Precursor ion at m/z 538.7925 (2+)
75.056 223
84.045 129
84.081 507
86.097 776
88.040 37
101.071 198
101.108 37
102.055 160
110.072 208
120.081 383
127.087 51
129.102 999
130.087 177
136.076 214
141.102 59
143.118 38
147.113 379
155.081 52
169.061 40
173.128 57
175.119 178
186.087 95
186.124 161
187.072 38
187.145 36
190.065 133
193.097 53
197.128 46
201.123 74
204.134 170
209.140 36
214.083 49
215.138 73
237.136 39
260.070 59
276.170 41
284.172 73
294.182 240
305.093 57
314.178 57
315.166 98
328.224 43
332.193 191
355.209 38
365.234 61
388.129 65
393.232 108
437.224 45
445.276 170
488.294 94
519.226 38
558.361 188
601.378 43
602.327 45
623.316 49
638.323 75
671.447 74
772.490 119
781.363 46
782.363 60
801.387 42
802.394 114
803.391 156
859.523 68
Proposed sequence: (+57.02)-C(+57.02)STILLQGK
Estimated probability: 90%
Other candidates: -
Modified residues: carbamidomethylation on the N-terminus and carbamidomethylation on C1
Molecular formula: C45H81N13O15S
Monoisotopic mass: 1075.5696 Da
Precursor mass error: +0.8 ppm
Cleavages seen: 8 of 8
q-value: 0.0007
Source protein: Sodium/potassium-transporting ATPase subunit alpha-3 (ATP1A3, P13637)
Location: 508-516
Taxon: Homo sapiens
Precursor neutral mass: 1075.570 Da
Residues the ladder does not order: none
Peak annotations: 147.113 (y1) | 204.134 (y2) | 332.193 (y3) | 445.276 (y4) | 558.361 (y5) | 671.447 (y6) | 772.490 (y7) | 859.523 (y8) | 305.093 (b2) | 519.226 (b4) | 129.102 (y1-H2O) | 130.087 (y1-NH3) | 186.124 (y2-H2O) | 315.166 (y3-NH3) | 388.129 (b3-H2O) | 190.065 (a1) | 328.224 (internal TIL) | 84.045 (Imm-Q-NH3) | 84.081 (Imm-K-NH3) | 86.097 (Imm-L/I) | 101.071 (Imm-Q) | 101.108 (Imm-K)

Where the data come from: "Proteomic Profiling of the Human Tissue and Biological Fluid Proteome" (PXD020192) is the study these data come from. Origin (species): Homo sapiens. The sample: material: medulla oblongata; clinical group: normal. Peptides were generated by digestion with trypsin. Instrument and fragmentation method: Q Exactive HF, HCD.